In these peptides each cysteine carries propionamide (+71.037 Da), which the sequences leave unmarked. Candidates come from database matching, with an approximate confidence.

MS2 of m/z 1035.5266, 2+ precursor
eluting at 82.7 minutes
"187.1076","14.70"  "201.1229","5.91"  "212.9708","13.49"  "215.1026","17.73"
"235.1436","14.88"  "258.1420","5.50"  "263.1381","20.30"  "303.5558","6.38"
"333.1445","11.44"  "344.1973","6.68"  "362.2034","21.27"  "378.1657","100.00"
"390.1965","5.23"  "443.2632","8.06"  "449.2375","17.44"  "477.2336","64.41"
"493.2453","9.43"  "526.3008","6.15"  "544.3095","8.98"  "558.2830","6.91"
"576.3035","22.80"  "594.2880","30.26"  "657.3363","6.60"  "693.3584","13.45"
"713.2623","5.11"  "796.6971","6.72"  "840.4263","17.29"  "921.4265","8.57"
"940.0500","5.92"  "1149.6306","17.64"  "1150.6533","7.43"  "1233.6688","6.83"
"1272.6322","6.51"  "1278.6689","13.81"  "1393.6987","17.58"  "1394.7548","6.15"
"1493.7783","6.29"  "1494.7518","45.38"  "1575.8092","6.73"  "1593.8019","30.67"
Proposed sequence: DVYVVTDQ[Deamidated]IPVFVTMSQK
Confidence: secure, 99%
Formula: C94H148N20O30S; Mass error: -0.2 ppm; Matched intensity: 83%; Bonds covered: 12 of 17; From protein: Transmembrane glycoprotein NMB (GPNMB, A0AAA9T0T2); Neutral mass: 2069.039 Da; Stretches of unproven order: D1-V2, I9-V11, S16-K18
Fragment assignments:
| m/z | ion |
|---|---|
| 378.17 | b3 |
| 477.23 | b4 |
| 1494.75 | y13 |
| 1593.80 | y14 |
| 594.29 | y5 |
| 576.30 | b5 |
| 362.20 | y3 |
| 263.14 | internal VY |
| 215.10 | b2 |
| 1149.63 | y10 |
| 1393.70 | y12 |
| 449.24 | a4 |
| 840.43 | y7 |
| 235.14 | internal VY-28 |
| 187.11 | a2 |
| 1278.67 | y11 |
| 693.36 | y6 |
| 493.25 | y4 |
| 544.31 | internal PVFVT |
| 921.43 | b8 |
| 443.26 | internal PVFV |
| 1575.81 | y14-18 |
| 344.20 | internal PVF |
| 201.12 | internal VT |
| 258.14 | y2-17 |

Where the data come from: Sample organism: Bos taurus. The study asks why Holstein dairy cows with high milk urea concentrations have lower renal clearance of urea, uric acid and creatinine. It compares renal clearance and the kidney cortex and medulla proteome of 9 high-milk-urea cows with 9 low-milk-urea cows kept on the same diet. Recorded for this sample: strain: German Holstein; material: kidney cortex and medulla; medium: total mixed ration, 15% crude protein. Protease: trypsin. The instrument was Q Exactive HF.